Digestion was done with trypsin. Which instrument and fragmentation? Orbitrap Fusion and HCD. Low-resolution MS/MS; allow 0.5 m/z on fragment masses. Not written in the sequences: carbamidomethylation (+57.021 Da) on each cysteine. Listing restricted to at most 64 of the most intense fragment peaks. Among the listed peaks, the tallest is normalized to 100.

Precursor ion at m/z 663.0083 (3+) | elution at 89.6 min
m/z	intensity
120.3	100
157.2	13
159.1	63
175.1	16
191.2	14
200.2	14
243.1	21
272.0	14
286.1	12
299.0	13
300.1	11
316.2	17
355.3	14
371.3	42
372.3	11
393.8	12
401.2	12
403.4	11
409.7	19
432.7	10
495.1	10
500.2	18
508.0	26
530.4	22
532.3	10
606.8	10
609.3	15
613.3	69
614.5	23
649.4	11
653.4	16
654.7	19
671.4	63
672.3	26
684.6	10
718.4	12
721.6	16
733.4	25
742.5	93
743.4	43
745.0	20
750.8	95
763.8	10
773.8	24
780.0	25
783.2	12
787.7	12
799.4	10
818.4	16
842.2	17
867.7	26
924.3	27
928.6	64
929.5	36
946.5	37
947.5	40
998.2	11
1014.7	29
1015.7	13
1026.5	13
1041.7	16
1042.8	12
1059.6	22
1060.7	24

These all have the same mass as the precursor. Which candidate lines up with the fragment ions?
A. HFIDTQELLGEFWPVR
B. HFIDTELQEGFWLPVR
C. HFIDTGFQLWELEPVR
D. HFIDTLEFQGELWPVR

Answer: C
In terms of matched b and y ions, the counts are 4 for A, 7 for B, 13 for C and 4 for D.

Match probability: 0.99
Fragment ions:
imm. F	120.3
y1-H2O	157.2
imm. W	159.1
y1	175.1
y3	371.3
y3 13C	372.3
y4	500.2
b9²⁺	530.4
y5	613.3
y5 13C	614.5
b6	671.4
b6 13C	672.3
y6	742.5
y6 13C	743.4
b7	818.4
y7	928.6
y7 13C	929.5
b8	946.5
y8	1041.7
y8 13C	1042.8
b9	1059.6